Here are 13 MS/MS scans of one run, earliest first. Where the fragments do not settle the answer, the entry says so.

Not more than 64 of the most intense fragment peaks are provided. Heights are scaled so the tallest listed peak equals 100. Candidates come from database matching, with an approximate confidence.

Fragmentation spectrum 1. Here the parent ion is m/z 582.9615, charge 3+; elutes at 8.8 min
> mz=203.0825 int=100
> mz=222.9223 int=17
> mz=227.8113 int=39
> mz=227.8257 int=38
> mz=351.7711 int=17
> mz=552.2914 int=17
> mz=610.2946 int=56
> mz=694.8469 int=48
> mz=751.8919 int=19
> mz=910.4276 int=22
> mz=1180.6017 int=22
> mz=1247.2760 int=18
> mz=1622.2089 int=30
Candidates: {"GSTIAHDVEVKYNASR": "strong"}
Protein: Small ribosomal subunit protein uS5 (rpsE, Q9PLY8); Stretches of unproven order: G1-I4, A5-H6, D7-E9, V10-K11, Y12-R16
Marked peaks: y5 610.2946, y10 1180.6017, y12++ 694.8469, b9 910.4276

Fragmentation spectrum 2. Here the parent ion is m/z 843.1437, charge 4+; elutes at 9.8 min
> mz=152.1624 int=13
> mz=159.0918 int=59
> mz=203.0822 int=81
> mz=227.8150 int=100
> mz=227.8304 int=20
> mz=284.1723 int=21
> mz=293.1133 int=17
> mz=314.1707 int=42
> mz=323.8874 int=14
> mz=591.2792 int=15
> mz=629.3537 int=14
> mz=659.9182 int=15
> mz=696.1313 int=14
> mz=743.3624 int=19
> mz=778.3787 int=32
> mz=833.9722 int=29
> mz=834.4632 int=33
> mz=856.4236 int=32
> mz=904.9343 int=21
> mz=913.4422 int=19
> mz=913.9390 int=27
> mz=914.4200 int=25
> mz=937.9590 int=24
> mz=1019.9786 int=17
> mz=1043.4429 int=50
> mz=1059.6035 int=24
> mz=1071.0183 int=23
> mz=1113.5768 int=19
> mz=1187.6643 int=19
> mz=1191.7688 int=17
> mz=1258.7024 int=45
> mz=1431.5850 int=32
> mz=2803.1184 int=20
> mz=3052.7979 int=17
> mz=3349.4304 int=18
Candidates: {"YRYETSNEWSDINGVAQNEGSGISGKQDHK": "strong"}
Stretches of unproven order: Y1-E8, S10-D11, G14-V15, A16-E19, G20-D28, H29-K30
Marked peaks: y2 284.1723, y11 1113.5768, y15++ 778.3787, y17++ 856.4236, y18++ 913.4422, y21++ 1071.0183, b8 1043.4429, b11 1431.5850, y18-NH3++ 904.9343, immonium W 159.0918, y18++ isotope 913.9390

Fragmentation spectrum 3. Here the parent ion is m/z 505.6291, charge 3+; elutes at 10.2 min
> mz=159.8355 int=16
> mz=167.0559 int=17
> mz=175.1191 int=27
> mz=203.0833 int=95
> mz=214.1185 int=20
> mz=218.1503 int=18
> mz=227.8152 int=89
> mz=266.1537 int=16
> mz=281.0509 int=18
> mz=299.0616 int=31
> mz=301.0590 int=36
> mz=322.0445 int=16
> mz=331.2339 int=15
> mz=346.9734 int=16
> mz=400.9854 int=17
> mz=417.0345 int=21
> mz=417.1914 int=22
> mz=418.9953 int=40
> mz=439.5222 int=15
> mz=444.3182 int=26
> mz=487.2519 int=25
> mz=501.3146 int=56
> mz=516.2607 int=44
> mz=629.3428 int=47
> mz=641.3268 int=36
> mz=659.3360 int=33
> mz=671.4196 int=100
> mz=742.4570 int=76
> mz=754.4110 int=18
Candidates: {"MREVIATGNVLIAK": "strong", "ATKEAGTIAGLNVLR at M+1": "very weak"}
More than one peptide fits the precursor and some of the fragments.
Stretches of unproven order: M1-E3, A6-V10, A13-K14
Marked peaks under the best match: y2 218.1503, y3 331.2339, y4 444.3182, b3 417.1914, b4 516.2607, b5 629.3428

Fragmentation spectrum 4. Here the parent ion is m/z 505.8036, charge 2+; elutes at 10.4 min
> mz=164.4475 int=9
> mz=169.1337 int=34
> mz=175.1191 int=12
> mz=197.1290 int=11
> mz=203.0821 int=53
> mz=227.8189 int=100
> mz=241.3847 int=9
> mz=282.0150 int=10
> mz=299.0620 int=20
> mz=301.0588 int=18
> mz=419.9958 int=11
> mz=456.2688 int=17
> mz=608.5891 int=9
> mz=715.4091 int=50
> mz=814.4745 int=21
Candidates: {"VPVGEALIGR": "strong"}
Protein: ATP synthase subunit alpha (atpA, Q9PJ21); Stretches of unproven order: G4-G9
Marked peaks: y1 175.1191, y7 715.4091, y8 814.4745, y9++ 456.2688, b2 197.1290, a2 169.1337

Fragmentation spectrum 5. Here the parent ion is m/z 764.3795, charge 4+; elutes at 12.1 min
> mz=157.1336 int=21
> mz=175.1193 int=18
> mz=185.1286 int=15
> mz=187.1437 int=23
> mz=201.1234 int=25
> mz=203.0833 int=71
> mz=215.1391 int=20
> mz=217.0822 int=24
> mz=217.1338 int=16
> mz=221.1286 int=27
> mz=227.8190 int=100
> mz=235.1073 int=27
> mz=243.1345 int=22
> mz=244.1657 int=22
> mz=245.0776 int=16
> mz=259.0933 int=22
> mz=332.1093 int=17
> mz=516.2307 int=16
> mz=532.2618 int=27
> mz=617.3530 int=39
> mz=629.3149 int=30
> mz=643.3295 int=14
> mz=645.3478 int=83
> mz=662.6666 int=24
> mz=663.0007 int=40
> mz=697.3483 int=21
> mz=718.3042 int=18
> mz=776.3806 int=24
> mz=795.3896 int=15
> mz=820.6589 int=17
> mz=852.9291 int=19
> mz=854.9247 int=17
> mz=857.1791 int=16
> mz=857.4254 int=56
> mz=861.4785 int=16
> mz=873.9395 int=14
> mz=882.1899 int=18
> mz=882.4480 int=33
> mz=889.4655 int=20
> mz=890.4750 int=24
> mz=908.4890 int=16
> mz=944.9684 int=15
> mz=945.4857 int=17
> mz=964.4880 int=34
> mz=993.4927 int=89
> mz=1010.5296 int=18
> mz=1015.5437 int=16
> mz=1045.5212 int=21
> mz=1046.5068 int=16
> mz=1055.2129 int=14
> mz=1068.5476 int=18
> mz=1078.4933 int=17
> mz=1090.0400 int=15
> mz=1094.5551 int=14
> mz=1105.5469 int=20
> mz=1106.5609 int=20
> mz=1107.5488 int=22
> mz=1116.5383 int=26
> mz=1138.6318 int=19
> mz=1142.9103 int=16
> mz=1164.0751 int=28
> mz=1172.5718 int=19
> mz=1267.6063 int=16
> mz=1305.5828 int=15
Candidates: {"LADTDLVPSDTYAYYDIKTFKENFPK": "strong"}
Stretches of unproven order: L1-A2, D3-D5, P8-Y12, A13-I17, T19-F24, P25-K26
Marked peaks: y2 244.1657, y8 1010.5296, y9 1138.6318, y14++ 882.4480, y19++ 1164.0751, y19+++ 776.3806, b2 185.1286, b5 516.2307, b6 629.3149, y10-H2O++ 617.3530, y14-NH3++ 873.9395, a2 157.1336, internal DTD 332.1093

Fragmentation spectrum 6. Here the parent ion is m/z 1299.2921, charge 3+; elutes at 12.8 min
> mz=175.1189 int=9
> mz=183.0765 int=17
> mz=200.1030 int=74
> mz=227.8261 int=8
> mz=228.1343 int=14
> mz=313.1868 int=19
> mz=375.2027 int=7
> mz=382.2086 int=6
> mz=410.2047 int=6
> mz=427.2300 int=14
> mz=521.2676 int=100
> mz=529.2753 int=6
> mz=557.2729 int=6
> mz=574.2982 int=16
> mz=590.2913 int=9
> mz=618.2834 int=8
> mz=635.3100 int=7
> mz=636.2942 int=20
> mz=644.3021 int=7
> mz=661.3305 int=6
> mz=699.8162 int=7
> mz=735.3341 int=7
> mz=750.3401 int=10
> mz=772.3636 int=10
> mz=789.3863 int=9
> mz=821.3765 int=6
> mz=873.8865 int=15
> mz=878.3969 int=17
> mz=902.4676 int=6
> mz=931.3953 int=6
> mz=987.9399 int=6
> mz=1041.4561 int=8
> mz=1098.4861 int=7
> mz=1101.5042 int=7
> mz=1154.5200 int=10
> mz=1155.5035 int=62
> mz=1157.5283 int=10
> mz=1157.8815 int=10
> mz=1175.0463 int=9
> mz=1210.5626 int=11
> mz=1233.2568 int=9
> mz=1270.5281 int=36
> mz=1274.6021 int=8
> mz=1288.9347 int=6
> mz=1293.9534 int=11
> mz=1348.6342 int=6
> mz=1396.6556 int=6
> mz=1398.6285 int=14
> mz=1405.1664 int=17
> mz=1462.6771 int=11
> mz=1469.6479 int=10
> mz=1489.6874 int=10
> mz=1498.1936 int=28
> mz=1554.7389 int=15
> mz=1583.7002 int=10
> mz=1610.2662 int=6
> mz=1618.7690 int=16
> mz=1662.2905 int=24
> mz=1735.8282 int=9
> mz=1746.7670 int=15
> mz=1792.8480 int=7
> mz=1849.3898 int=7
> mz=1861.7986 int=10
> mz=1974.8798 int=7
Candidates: {"AQLNFSGAIADNFKAFVQLDYNAKDGGYGANNGSTTR": "strong"}
Stretches of unproven order: A1-Q2, G7-A8, A10-D25, G26-N31, G33-T36
Marked peaks: y1 175.1189, y5 521.2676, y6 635.3100, y12 1154.5200, b2 200.1030, b3 313.1868, b4 427.2300, b5 574.2982, b6 661.3305, b8 789.3863, b9 902.4676, y6-NH3 618.2834, b2-NH3 183.0765, b4-NH3 410.2047, b5-NH3 557.2729, b6-NH3 644.3021, b8-NH3 772.3636, internal LNF 375.2027

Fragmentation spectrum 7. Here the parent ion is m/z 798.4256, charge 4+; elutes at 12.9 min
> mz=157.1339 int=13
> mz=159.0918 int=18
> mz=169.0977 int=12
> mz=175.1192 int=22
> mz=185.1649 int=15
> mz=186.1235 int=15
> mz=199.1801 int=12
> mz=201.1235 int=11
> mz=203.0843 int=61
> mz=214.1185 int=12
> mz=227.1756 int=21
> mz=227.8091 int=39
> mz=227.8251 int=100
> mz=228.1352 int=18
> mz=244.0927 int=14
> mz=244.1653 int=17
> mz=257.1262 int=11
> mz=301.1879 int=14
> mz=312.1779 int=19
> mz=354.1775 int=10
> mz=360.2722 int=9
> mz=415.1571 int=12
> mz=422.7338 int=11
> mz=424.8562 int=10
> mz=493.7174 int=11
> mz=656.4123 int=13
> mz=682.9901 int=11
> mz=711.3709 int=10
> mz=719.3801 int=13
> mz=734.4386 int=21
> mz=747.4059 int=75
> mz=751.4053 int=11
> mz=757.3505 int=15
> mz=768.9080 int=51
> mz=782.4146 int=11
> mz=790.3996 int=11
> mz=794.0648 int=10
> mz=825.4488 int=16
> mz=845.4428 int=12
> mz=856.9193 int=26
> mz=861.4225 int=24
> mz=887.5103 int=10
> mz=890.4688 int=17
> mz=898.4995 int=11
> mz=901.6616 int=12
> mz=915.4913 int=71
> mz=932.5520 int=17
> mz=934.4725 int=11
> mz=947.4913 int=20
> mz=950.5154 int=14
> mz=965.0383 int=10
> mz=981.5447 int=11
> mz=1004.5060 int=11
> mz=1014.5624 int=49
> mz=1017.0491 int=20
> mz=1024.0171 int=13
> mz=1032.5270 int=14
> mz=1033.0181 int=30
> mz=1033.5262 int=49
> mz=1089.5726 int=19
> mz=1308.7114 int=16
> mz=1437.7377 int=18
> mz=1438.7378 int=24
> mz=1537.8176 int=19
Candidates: {"KALDFTAPAVLGNNEIVEDFNLYKNIGPK": "strong"}
Protein: 26 kDa antigen (F2N06_02635, A0A6C7UKL4); Stretches of unproven order: K1-A7, G12-E15, D19-N21, L22-Y23, K24-I26, P28-K29
Marked peaks: y2 244.1653, y3 301.1879, y6 656.4123, y8 932.5520, y11 1308.7114, y12 1437.7377, y12++ 719.3801, y13++ 768.9080, y14++ 825.4488, y18++ 1032.5270, b7 747.4059, b8++ 422.7338, b9 915.4913, b10 1014.5624, y18-NH3++ 1024.0171, internal GNNE 415.1571, y12 isotope 1438.7378

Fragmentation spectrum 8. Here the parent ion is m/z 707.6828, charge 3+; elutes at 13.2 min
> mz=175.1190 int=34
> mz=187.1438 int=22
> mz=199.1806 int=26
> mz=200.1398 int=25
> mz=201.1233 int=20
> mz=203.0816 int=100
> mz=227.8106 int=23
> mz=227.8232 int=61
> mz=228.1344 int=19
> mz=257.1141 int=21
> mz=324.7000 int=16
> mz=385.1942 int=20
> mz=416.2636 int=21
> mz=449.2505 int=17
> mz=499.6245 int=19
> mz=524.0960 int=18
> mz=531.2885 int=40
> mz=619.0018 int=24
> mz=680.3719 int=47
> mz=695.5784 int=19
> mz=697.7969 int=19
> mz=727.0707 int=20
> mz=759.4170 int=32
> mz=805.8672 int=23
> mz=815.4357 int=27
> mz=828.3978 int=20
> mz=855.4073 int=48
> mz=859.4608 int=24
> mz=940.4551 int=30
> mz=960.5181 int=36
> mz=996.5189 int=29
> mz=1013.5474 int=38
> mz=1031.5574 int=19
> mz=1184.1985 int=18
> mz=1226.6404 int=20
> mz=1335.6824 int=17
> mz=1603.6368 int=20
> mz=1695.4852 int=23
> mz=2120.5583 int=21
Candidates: {"GAMAVMDIAETATTNLDQIR": "strong"}
Protein: Flagellin B (flaB, P56964); Stretches of unproven order: G1-T11, T14-L16, Q18-I19
Marked peaks: y1 175.1190, y3 416.2636, y4 531.2885, y7 859.4608, y8 960.5181, y9 1031.5574, y9-H2O 1013.5474

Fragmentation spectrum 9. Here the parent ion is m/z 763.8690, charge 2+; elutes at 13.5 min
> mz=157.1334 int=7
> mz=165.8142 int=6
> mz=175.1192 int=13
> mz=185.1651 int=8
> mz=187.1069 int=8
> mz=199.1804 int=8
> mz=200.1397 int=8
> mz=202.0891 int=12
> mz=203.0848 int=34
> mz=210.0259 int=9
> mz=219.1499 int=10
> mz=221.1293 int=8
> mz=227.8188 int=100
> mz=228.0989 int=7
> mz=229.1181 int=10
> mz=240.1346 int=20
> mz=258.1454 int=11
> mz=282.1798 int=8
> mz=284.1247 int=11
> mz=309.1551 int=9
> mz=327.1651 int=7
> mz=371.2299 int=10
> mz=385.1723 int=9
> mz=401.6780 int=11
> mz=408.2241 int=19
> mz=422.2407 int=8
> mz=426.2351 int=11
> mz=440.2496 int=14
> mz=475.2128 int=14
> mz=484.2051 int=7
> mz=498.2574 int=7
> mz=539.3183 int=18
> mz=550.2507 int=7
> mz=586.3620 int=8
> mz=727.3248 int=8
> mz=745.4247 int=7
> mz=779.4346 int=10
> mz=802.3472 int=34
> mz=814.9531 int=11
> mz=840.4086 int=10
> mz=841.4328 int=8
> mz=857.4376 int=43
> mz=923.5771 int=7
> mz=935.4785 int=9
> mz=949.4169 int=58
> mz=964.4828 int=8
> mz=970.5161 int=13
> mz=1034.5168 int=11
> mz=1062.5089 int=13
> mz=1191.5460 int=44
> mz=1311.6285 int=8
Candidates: {"RGDAAEMAFIEFVA": "weak"}
Marked peaks: b8 802.3472, b8++ 401.6780, b9 949.4169, b9++ 475.2128, b10 1062.5089, b11 1191.5460

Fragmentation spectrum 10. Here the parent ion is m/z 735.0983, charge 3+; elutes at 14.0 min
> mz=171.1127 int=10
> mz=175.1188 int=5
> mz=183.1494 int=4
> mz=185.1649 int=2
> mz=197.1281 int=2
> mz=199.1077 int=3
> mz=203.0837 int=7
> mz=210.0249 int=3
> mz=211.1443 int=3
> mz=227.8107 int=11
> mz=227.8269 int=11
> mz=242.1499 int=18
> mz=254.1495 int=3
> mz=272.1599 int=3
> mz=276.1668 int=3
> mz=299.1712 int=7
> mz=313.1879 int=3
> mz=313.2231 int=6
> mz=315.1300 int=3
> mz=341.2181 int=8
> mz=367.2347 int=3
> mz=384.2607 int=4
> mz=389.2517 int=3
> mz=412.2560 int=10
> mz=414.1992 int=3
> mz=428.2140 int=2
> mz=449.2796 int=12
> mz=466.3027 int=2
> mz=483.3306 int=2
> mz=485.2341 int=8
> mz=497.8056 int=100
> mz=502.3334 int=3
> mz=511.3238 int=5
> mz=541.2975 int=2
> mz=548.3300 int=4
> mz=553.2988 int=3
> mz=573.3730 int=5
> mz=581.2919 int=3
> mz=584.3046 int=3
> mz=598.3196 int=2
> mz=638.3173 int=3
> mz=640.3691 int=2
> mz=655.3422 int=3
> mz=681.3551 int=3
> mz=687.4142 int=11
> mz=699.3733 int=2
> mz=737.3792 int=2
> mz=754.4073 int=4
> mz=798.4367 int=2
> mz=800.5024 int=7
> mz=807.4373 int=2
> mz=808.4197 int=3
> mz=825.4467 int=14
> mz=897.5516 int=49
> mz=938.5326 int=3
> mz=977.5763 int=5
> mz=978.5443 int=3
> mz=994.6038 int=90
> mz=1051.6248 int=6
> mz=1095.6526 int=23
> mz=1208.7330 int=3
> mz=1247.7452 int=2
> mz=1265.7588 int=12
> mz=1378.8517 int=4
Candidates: {"AGIVAVENALGITPPLNALLTR": "very strong"}
Stretches of unproven order: A1-I3
Marked peaks: y1 175.1188, y2 276.1668, y3 389.2517, y4 502.3334, y5 573.3730, y6 687.4142, y7 800.5024, y8 897.5516, y8++ 449.2796, y9 994.6038, y9++ 497.8056, y10 1095.6526, y10++ 548.3300, y11 1208.7330, y12 1265.7588, y13 1378.8517, b3 242.1499, b4 341.2181, b5 412.2560, b6 511.3238, b7 640.3691, b8 754.4073, b9 825.4467, b10 938.5326, y9-NH3 977.5763, y12-H2O 1247.7452, b8-NH3 737.3792, b9-H2O 807.4373, b9-NH3 808.4197, a4 313.2231, a5 384.2607, a6 483.3306, internal GI 171.1127, internal PL-CO 183.1494, internal TP 199.1077, internal PL 211.1443, internal GIT-H2O 254.1495, internal GIT 272.1599, internal NAL 299.1712, internal ENA 315.1300, internal AVEN 414.1992, internal ENAL 428.2140

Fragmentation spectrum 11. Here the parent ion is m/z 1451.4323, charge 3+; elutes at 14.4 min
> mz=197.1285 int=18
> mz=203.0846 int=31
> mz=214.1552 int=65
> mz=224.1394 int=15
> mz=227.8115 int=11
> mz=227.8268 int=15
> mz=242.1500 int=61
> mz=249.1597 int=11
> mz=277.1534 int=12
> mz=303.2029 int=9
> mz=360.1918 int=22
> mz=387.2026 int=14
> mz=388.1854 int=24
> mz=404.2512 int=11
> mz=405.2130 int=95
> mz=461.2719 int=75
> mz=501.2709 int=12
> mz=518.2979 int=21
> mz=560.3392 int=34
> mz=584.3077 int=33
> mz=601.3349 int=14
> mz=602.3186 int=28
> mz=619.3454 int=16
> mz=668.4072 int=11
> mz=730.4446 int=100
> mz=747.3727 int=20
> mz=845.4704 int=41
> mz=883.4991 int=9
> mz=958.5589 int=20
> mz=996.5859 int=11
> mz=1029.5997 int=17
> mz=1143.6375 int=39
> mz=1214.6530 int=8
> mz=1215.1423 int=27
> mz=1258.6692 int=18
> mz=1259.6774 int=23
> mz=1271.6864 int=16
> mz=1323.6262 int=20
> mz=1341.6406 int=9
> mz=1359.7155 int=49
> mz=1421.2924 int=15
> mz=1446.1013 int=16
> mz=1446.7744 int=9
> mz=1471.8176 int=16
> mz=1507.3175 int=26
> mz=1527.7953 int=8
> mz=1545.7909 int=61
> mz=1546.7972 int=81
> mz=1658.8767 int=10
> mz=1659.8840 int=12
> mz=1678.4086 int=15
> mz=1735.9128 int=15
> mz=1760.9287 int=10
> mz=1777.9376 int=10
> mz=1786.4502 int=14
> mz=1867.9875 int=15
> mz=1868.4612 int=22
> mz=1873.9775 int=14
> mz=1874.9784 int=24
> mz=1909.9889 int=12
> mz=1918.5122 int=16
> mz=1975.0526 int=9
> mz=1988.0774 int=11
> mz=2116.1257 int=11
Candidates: {"QLYLTYTDENVATSVILGKQQLNTIWTDNAIDGLVGTGVK": "strong"}
Stretches of unproven order: Q1-L2, Y6-L17, G18-L22, N23-T24, G33-L34, G38-K40
Marked peaks: y3 303.2029, y4 404.2512, y5 461.2719, y6 560.3392, y8 730.4446, y9 845.4704, y10 958.5589, y11 1029.5997, y12 1143.6375, y13 1258.6692, y14 1359.7155, y15 1545.7909, y16 1658.8767, y18 1873.9775, y23++ 1214.6530, b2 242.1500, b3 405.2130, b4 518.2979, b5 619.3454, y15-H2O 1527.7953, b2-H2O 224.1394, b3-H2O 387.2026, b3-NH3 388.1854, b4-NH3 501.2709, b5-H2O 601.3349, b5-NH3 602.3186, a2 214.1552, internal LY-CO 249.1597, internal LY 277.1534, y13 isotope 1259.6774, y15 isotope 1546.7972, y16 isotope 1659.8840, y18 isotope 1874.9784

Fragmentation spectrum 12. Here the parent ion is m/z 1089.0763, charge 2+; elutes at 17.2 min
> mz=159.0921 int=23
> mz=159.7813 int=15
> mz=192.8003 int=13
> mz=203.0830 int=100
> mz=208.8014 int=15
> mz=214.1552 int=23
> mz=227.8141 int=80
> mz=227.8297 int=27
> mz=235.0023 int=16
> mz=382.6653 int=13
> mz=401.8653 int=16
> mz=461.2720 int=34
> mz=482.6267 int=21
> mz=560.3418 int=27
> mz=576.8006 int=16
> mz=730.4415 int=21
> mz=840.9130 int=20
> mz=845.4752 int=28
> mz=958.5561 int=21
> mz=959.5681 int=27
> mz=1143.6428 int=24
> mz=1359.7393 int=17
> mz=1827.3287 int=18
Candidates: no confident match

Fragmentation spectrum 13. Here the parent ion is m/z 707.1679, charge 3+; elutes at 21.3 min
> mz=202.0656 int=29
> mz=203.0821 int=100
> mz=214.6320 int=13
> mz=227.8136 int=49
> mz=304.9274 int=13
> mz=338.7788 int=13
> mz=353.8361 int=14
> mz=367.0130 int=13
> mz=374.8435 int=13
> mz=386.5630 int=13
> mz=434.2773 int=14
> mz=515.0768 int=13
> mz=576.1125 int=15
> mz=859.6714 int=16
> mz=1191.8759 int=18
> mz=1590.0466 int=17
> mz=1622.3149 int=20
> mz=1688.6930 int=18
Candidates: unidentified

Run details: The sample originates from Campylobacter jejuni. Conditions of this sample: material: bacterial colonies isolated from retail chicken meat; medium: selective agar, microaerobic, 37 °C; extract: whole-cell lysate, in-gel trypsin digest. Digestion: trypsin. The measurements were made on Orbitrap Exploris 240.